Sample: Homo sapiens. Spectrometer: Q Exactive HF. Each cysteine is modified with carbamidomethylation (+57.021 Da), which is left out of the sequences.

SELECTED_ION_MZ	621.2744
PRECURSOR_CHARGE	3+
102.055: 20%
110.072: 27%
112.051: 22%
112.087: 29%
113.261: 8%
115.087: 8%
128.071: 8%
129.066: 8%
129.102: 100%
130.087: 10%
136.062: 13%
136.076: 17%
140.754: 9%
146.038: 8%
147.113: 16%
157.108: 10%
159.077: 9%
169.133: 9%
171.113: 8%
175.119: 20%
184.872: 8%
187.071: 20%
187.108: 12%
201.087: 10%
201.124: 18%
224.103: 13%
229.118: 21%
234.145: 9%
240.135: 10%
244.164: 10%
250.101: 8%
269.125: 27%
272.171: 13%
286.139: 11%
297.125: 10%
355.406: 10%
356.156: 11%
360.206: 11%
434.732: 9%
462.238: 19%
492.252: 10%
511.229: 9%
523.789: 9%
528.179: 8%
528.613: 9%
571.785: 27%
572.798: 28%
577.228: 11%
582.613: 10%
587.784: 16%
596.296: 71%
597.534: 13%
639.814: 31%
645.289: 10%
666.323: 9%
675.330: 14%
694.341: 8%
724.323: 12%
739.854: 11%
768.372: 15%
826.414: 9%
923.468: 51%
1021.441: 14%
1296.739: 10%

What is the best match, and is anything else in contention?
ADVEASPGNPPDRQNS(+79.97)K, probability 99%

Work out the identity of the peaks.
102.055 -> imm. E, 112.087 -> imm. R-NH3, 129.102 -> y1-H2O, 130.087 -> y1-NH3, 147.113 -> y1, 159.077 -> a2, 187.071 -> b2, 269.125 -> int(PGN), 286.139 -> b3, 356.156 -> int(SPGN), 462.238 -> y8-H3PO4²⁺, 511.229 -> y8²⁺, 596.296 -> y11-H3PO4²⁺, 639.814 -> y12-H3PO4²⁺, 645.289 -> y11²⁺, 675.330 -> y13-H3PO4²⁺, 724.323 -> y13²⁺, 739.854 -> y14-H3PO4²⁺, 826.414 -> y7-H3PO4, 923.468 -> y8-H3PO4, 1021.441 -> y8

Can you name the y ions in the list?
y1, y8, y11 and y13.

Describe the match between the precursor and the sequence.
The error is +0.6 ppm relative to the theoretical m/z of 621.2741.

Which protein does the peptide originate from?
Transmembrane protein 51 (TMEM51, Q9NW97), residues 177 to 193.

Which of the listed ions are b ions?
b2 and b3.